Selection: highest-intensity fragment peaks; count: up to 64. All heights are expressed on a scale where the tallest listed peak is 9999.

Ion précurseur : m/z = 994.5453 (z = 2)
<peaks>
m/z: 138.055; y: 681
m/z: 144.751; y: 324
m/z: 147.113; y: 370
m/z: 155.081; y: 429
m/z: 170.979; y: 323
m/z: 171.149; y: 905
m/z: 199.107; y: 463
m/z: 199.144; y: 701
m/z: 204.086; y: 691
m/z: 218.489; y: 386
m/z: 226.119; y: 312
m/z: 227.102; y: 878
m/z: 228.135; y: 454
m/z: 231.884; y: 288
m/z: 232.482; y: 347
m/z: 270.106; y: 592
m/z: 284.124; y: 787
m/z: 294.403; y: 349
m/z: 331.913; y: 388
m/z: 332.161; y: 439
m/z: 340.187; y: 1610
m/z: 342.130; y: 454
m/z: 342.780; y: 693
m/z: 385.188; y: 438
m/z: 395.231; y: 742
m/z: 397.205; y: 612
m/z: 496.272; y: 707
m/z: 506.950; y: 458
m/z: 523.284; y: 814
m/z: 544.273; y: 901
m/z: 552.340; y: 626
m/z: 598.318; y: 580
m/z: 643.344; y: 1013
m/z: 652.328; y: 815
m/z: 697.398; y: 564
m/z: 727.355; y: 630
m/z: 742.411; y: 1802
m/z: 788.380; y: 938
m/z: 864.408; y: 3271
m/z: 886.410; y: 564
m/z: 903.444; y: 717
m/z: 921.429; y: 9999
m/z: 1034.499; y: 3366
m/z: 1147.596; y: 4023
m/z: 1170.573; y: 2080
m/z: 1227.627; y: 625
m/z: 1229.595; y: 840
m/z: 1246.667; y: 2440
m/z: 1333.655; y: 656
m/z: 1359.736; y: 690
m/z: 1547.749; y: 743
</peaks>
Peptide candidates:
* VVFGPELVLLGPDEQFTK (0.99)
Modified residues: none; Elemental formula: C94H146N20O27; Monoisotopic mass: 1987.0666 Da; Explained intensity: 61%; Cleavages seen: 10 of 17; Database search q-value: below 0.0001; Protein match: MVP (MEDL_1334, A0A8S3PPQ6); Position in protein: 122-139; Taxon: Mytilus edulis; Observed mass: 1987.076 Da; Order not shown by the fragments: F3-E6, P12-D13, F16-T17
Fragment assignments: y8 921.43; y10 1147.60; y7 864.41; y11 1246.67; b7 742.41; int PEL 340.19; a2 171.15; int PE 227.10; y5 652.33; y4 523.28; int GPE 284.12; y3 395.23; b2 199.14; y12 1359.74; int PELVL 552.34; int GPEL 397.21; int GPD 270.11; int PE-CO 199.11; int PDE 342.13; int GP 155.08; y1 147.11

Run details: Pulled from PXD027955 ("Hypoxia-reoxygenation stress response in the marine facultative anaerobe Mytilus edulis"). Taxon: Mytilus edulis. The sample: material: digestive gland mitochondria; extract: phosphoprotein enrichment; treatment: normoxic control. Digestion enzyme: trypsin. Spectra from Q Exactive.